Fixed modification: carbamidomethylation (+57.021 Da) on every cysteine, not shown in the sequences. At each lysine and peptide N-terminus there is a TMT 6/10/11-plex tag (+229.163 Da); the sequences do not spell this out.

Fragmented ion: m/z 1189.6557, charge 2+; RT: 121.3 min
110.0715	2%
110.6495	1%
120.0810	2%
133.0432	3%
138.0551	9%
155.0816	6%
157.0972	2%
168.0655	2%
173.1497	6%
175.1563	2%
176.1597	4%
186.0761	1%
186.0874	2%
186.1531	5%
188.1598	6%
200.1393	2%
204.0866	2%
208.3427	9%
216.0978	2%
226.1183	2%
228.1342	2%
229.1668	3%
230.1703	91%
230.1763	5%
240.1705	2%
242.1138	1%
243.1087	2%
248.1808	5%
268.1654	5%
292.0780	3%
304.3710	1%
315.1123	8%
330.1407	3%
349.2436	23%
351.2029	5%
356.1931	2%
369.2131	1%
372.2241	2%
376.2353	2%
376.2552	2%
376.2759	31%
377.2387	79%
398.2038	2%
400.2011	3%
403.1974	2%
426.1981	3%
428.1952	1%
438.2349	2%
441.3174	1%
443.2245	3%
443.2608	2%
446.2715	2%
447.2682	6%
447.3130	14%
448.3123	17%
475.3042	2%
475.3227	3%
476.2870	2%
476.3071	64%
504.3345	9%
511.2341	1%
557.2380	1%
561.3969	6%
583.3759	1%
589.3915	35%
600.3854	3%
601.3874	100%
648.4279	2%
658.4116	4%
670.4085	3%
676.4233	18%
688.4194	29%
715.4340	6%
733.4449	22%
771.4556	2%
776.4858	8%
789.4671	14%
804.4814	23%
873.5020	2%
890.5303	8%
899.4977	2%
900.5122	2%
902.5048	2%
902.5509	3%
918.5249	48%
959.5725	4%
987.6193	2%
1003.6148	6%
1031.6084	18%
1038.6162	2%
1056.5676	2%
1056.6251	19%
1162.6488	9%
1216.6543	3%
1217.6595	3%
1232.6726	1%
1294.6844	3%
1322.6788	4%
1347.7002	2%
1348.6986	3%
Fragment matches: 376.2759 y1+, 447.3130 y2+, 504.3345 y3+, 601.3874 y4+, 688.4194 y5+, 789.4671 y6+, 902.5509 y7+, 959.5725 y8+, 1056.6251 y9+, 1216.6543 y10+, 1347.7002 y11+, 377.2387 b1+, 476.3071 b2+, 589.3915 b3+, 676.4233 b4+, 733.4449 b5+, 804.4814 b6+, 918.5249 b7+, 1031.6084 b8+, 1162.6488 b9+, 1322.6788 b10+, 583.3759 y4-H2O+, 670.4085 y5-H2O+, 771.4556 y6-H2O+, 1038.6162 y9-H2O+, 658.4116 b4-H2O+, 715.4340 b5-H2O+, 900.5122 b7-H2O+, 349.2436 a1+, 448.3123 a2+, 561.3969 a3+, 648.4279 a4+, 776.4858 a6+, 890.5303 a7+, 1003.6148 a8+, 1294.6844 a10+, 155.0816 internal PG, 186.0874 internal AN, 200.1393 internal NI-CO, 216.0978 internal SGA, 226.1183 internal PGA, 228.1342 internal NI, 242.1138 internal SPG, 243.1087 internal GAN, 268.1654 internal PGL, 292.0780 internal MC, 315.1123 internal CPG, 330.1407 internal SGAN, 356.1931 internal GANI, 369.2131 internal PGLT, 428.1952 internal CPGL, 120.0810 imm F, 133.0432 imm C(cam), 230.1703 cleaved tag, 1217.6595 y10+ 13C
Putative IDs:
1. FVLSGANIMCPGLTSPGAK (confidence 99%)
Modifications: only the fixed ones
Calculated mass: 2377.2904 Da
Precursor error: +2.7 ppm
Explained intensity: 86%
Bonds covered: 18 of 18
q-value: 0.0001
Neutral mass: 2377.297 Da
Residues whose order the peaks leave open: none

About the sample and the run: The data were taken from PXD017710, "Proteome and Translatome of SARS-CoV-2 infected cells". Sample organism: Homo sapiens. The sample: run type: fraction series; material: cells; fraction: 8. Protease used: trypsin. Spectra were recorded on Q Exactive HF using HCD fragmentation.